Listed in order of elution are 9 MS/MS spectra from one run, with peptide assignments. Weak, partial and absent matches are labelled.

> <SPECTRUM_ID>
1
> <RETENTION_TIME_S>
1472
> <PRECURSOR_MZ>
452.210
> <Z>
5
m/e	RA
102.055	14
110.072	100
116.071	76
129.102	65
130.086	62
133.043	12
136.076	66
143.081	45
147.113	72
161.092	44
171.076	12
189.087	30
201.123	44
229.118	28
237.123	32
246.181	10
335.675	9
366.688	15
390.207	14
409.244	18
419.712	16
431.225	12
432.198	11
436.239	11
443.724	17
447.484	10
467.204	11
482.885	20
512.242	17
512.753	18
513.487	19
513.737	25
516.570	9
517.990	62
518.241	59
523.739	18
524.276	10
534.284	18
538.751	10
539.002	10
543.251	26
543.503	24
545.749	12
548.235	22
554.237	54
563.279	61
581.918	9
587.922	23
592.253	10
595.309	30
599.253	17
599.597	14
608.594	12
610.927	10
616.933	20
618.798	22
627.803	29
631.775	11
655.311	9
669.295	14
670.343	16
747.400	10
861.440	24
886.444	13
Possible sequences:
1) STAARHYAHTDC(+57.02)PGHADYVK - very high, 99%
Modified residues: carbamidomethylation on C12
Bond coverage: 11 of 19
From protein: Elongation factor Tu, mitochondrial (TUFM, P49411)
Fragment matches:
mz,ion
110.072,H immonium
129.102,y1-H2O
130.086,y1-NH3
133.043,C(cam) immonium
136.076,Y immonium
147.113,y1
161.092,a2
171.076,b2-H2O
189.087,b2
246.181,y2
366.688,y6++
409.244,y3
436.239,int. AARH
443.724,y8++
467.204,y12+++
523.739,y9++
524.276,y4
595.309,y5
616.933,b17+++
631.775,y11++
886.444,y8

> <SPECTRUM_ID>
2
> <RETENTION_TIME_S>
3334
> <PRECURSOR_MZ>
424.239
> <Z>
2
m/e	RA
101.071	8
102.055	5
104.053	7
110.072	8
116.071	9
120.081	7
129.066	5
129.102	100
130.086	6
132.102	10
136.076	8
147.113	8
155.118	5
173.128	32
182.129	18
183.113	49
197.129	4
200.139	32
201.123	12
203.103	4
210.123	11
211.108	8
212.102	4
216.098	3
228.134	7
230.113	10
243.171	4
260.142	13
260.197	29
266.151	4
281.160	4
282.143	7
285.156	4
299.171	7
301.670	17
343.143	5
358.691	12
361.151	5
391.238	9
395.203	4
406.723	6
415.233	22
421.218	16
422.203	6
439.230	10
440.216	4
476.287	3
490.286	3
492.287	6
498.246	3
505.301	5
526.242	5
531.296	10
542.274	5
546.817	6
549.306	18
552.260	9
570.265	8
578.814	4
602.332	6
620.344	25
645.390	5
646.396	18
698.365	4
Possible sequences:
1) QVAGTMKL - very high, 99%
Modified residues: none
Bond coverage: 6 of 7
From protein: ATP synthase F(1) complex subunit alpha, mitochondrial (ATP5F1A, P25705)
Fragment matches:
mz,ion
101.071,a1
104.053,M immonium
129.066,int. AG
132.102,y1
200.139,a2
210.123,b2-H2O
211.108,b2-NH3
212.102,int. AGT-H2O
228.134,b2
230.113,int. AGT
243.171,y2-NH3
260.142,int. MK
260.197,y2
266.151,y5-H2O++
281.160,b3-H2O
282.143,b3-NH3
299.171,b3
301.670,y6-H2O++
358.691,b7++
361.151,int. AGTM
391.238,y3
415.233,prec-H2O++
439.230,b5-H2O
440.216,b5-NH3
492.287,y4
531.296,y5-H2O
549.306,y5
570.265,b6-H2O
602.332,y6-H2O
620.344,y6
698.365,b7-H2O

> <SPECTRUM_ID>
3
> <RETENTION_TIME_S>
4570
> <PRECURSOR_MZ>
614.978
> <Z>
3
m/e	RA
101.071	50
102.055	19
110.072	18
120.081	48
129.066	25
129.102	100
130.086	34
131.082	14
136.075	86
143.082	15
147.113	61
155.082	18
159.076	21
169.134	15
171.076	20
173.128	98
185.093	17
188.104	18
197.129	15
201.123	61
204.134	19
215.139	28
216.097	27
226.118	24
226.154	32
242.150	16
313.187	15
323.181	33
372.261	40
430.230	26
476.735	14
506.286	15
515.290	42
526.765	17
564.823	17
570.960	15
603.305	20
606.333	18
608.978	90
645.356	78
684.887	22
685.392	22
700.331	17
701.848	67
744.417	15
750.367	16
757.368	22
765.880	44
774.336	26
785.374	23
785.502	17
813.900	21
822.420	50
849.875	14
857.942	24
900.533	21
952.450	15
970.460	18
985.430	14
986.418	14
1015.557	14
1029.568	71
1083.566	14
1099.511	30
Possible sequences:
1) GASGTREDPN(+0.98)LVPSISNK - moderate, 80%
Fragment matches:
mz,ion
101.071,a2
102.055,E immonium
129.066,b2
129.102,y1-H2O
130.086,y1-NH3
131.082,y2++
147.113,y1
188.104,a3
216.097,b3
323.181,y6++
608.978,prec-H2O+++
645.356,y6
744.417,y7
774.336,b8
857.942,y16++
986.418,b10
1099.511,b11

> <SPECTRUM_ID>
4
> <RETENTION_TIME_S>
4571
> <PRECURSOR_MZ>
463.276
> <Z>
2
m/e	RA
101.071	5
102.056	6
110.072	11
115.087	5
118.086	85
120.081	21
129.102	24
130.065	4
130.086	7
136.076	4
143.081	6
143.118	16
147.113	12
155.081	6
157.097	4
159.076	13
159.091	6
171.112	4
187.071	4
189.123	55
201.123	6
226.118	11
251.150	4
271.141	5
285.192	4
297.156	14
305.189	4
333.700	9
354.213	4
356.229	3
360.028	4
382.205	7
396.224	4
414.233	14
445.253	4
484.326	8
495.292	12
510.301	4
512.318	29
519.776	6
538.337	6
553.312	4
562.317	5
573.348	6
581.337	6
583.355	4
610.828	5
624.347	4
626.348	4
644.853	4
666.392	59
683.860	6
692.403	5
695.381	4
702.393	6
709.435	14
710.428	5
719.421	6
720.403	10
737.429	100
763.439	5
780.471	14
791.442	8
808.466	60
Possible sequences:
1) KGVNLPGAAV - very high, 99%
Modified residues: none
Bond coverage: 6 of 9
From protein: Pyruvate kinase PKM (PKM, P14618)
Fragment matches:
mz,ion
115.087,int. AA-CO
118.086,y1
129.102,int. GV-CO
143.081,int. AA
155.081,int. PG
157.097,int. GV
171.112,y2-H2O
189.123,y2
226.118,int. PGA
271.141,int. GVN
285.192,b3
297.156,int. PGAA
305.189,b6++
333.700,b7++
382.205,b4-NH3
396.224,b9-NH3++
414.233,y5
484.326,a5
495.292,b5-NH3
512.318,b5
666.392,b7
709.435,a8
719.421,b8-H2O
720.403,b8-NH3
737.429,b8
780.471,a9
791.442,b9-NH3
808.466,b9

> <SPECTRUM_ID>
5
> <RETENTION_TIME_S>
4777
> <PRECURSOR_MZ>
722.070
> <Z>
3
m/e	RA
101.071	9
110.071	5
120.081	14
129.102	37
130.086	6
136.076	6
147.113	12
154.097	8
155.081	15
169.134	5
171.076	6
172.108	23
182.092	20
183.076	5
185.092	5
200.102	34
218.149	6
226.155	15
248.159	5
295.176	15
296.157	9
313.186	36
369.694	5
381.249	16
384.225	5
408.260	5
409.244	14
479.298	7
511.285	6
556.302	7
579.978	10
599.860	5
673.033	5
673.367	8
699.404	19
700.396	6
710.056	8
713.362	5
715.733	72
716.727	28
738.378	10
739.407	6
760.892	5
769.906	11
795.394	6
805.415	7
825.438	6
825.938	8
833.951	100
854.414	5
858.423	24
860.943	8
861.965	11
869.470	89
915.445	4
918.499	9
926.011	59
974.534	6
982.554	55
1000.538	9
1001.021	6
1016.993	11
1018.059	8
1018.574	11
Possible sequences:
1) QALIAPGDAERQQRLAQVAK as its M+1 isotope - high, 90%
Modified residues: none
Bond coverage: 7 of 19
From protein: Talin-2 (TLN2, Q9Y4G6)
Fragment matches:
mz,ion
101.071,a1
129.102,y1-H2O
130.086,y1-NH3
147.113,y1
155.081,int. PG
172.108,a2
182.092,b2-H2O
183.076,b2-NH3
200.102,b2
218.149,y2
295.176,b3-H2O
296.157,b3-NH3
313.186,b3
408.260,b4-H2O
409.244,b4-NH3
479.298,b5-H2O
699.404,y12++
715.733,prec-H2O+++
825.438,y15-NH3++
825.938,y15-NH3++ isotope
833.951,y15++
869.470,y16++
926.011,y17++
982.554,y18++
1000.538,b19-NH3++

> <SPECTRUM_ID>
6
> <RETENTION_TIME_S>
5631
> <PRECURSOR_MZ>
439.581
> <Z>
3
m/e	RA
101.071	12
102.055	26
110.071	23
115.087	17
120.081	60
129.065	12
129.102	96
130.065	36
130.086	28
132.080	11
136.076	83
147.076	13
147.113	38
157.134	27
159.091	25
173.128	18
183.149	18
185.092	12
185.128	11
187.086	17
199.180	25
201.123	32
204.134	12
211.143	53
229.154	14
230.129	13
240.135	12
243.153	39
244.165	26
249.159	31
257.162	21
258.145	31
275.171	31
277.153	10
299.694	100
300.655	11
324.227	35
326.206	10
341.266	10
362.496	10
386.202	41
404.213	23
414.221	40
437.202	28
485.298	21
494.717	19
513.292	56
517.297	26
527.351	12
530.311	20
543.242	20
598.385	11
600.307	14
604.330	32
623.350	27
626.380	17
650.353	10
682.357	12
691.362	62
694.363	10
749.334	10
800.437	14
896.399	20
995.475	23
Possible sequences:
1) AWRVISSIEQK - high, 85%
2) AWRVLSSIEQK - very low, 15%
Modified residues: none
Bond coverage: 10 of 10
Fragment matches for the first candidate:
mz,ion
101.071,Q immonium
102.055,E immonium
129.102,y1-H2O
130.086,y1-NH3
147.113,y1
159.091,W immonium
230.129,a2
257.162,y2-H2O
258.145,y2-NH3
275.171,y2
386.202,y3-H2O
404.213,y3
414.221,b3
485.298,a4
513.292,b4
517.297,y4
530.311,y9++
598.385,a5
604.330,y5
623.350,y10++
626.380,b5
691.362,y6
800.437,b7

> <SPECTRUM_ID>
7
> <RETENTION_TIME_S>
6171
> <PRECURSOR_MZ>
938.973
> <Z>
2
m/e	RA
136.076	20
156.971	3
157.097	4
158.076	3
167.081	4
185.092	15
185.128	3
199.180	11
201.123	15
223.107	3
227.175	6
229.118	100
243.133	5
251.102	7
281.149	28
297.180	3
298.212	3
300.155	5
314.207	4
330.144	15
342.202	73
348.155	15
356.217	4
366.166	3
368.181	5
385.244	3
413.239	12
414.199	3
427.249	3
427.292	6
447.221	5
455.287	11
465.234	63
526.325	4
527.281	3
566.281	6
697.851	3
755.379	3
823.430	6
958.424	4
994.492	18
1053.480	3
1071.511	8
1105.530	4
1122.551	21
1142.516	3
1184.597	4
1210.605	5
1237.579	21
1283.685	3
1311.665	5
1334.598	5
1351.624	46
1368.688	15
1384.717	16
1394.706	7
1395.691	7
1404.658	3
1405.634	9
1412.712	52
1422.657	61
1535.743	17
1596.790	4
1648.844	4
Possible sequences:
1) VEIIANDQGNRTTPSYV - moderate, 75%
2) VEILANDQGNRTTPSYV - very low, 20%
Fragment matches for the first candidate:
mz,ion
136.076,Y immonium
157.097,int. PS-CO
167.081,int. PS-H2O
185.092,int. PS
185.128,int. IA
199.180,int. II-CO
201.123,a2
223.107,int. SY-CO
227.175,int. II
229.118,b2
243.133,int. EI
251.102,int. SY
281.149,y2
298.212,int. IIA
300.155,int. TTP
314.207,a3
330.144,int. PSY-H2O
342.202,b3
348.155,int. PSY
356.217,int. EII
368.181,y3
414.199,int. IAND
427.292,a4
447.221,y4-H2O
455.287,b4
465.234,y4
526.325,b5
566.281,y5
697.851,b13-H2O++
823.430,y7
994.492,y9
1105.530,y10-NH3
1122.551,y10
1210.605,b11
1237.579,y11
1311.665,b12
1334.598,y12-NH3
1351.624,y12
1384.717,a13
1394.706,b13-H2O
1395.691,b13-NH3
1404.658,y13-H2O
1405.634,y13-NH3
1412.712,b13
1422.657,y13
1535.743,y14
1596.790,b15

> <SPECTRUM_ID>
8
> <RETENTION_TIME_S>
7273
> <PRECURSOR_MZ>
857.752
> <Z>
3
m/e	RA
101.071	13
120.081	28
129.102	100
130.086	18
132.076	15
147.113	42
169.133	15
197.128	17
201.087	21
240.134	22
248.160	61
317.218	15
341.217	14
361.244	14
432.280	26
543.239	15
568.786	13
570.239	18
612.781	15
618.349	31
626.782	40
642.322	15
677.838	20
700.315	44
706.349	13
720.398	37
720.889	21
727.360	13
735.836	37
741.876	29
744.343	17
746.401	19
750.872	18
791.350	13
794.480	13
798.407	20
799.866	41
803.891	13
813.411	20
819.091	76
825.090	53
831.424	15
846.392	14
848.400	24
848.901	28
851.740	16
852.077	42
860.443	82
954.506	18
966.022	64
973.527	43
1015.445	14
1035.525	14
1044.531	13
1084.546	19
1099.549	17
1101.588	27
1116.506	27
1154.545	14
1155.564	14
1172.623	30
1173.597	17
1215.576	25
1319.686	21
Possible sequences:
1) KEESS(+79.97)PSRSALFAQLNQGEAITK - moderate, 75%
2) KEES(+79.97)SPSRSALFAQLNQGEAITK - very low, 15%
From protein: Adenylyl cyclase-associated protein 2 (CAP2, P40123)
Fragment matches for the first candidate:
mz,ion
101.071,Q immonium
120.081,F immonium
129.102,y1-H2O
130.086,y1-NH3
147.113,y1
201.087,int. EA
240.134,b2-H2O
248.160,y2
361.244,y3
432.280,y4
543.239,b5-H3PO4
570.239,b10++
618.349,y6
626.782,b11++
700.315,b12++
735.836,b13++
746.401,y7
750.872,b14-H3PO4++
791.350,b14-NH3++
799.866,b14++
825.090,prec-H3PO4+++
851.740,prec-H2O+++
852.077,prec-NH3+++
860.443,y8
966.022,y18++
973.527,y9
1084.546,y10-NH3
1101.588,y10
1172.623,y11
1319.686,y12

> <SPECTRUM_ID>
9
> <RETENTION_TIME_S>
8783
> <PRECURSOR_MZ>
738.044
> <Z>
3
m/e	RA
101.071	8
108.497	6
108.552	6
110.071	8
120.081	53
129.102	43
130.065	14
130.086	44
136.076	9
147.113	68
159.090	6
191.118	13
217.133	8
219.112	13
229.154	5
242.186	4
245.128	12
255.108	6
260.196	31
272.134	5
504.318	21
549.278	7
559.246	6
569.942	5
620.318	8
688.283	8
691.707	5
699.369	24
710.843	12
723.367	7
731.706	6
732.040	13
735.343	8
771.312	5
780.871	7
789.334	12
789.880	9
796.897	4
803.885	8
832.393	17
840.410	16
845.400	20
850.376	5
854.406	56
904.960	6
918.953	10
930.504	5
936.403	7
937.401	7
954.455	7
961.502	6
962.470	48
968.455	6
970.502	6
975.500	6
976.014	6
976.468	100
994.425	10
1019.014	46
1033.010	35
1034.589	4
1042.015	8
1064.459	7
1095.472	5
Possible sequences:
1) DRSAEETFQLSRWTPFIK as its M+1 isotope - very high, 99%
Modified residues: none
Bond coverage: 12 of 17
From protein: Syntaxin-binding protein 3 (STXBP3, O00186)
Fragment matches:
mz,ion
101.071,Q immonium
120.081,F immonium
129.102,y1-H2O
130.086,y1-NH3
147.113,y1
159.090,W immonium
217.133,int. PF-CO
242.186,y2-H2O
245.128,int. PF
255.108,b2-NH3
260.196,y2
272.134,b2
504.318,y4
559.246,b5
688.283,b6
699.369,y17+++
710.843,b12++
731.706,prec-H2O+++
732.040,prec-NH3+++
789.334,b7
803.885,b13++
845.400,b14-H2O++
854.406,b14++
936.403,b8
937.401,b8 isotope
970.502,y16++
976.468,b16++
1033.010,b17++
1064.459,b9

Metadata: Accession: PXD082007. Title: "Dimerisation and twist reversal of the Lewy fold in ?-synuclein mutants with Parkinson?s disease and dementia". The biological material was derived from Homo sapiens. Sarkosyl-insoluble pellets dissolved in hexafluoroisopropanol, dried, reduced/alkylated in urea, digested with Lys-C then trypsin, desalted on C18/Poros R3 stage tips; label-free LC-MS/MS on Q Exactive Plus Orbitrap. Sample details: material: brain; extract: sarkosyl-insoluble fraction; method: label-free LC-MS/MS, Q Exactive Plus. The protease here was trypsin. The experiment used HCD for fragmentation.